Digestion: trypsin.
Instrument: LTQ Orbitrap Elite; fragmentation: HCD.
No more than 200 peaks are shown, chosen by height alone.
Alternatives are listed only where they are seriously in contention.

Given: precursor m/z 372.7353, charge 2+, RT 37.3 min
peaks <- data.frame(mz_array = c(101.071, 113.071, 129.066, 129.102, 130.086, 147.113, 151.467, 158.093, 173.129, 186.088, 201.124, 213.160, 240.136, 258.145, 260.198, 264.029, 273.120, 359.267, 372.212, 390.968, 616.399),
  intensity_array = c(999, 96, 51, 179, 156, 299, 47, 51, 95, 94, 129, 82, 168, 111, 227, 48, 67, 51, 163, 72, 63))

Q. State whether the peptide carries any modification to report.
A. Yes - carbamidomethylation on the N-terminus.

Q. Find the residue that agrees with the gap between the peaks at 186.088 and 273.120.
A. The gap comes to 87.032. The residue that fits is serine (S), residue mass 87.032.

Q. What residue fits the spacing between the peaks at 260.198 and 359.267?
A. A difference of 99.069 is observed; it matches valine (V), residue mass 99.068.

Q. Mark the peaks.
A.
m/z 147.113: y1 +K
m/z 260.198: y2 +L
m/z 359.267: y3 +V
m/z 616.399: y6 +GSI
m/z 129.066: b1 +[+57.0215]-A
m/z 186.088: b2 +G
m/z 273.120: b3 +S
m/z 129.102: y1-H2O
m/z 130.086: y1-NH3
m/z 101.071: a1
m/z 158.093: a2
m/z 173.129: internal-SI-CO
m/z 201.124: internal-SI
m/z 213.160: internal-IV
m/z 240.136: internal-GSI-H2O
m/z 258.145: internal-GSI

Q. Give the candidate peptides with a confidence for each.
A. [+57.0215]-AGSIVLK (good)

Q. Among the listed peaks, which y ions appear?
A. y1, y2, y3 and y6.

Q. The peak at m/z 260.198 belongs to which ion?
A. The m/z 260.198 peak is y2, meaning the last 2 residues (LK), charge 1+.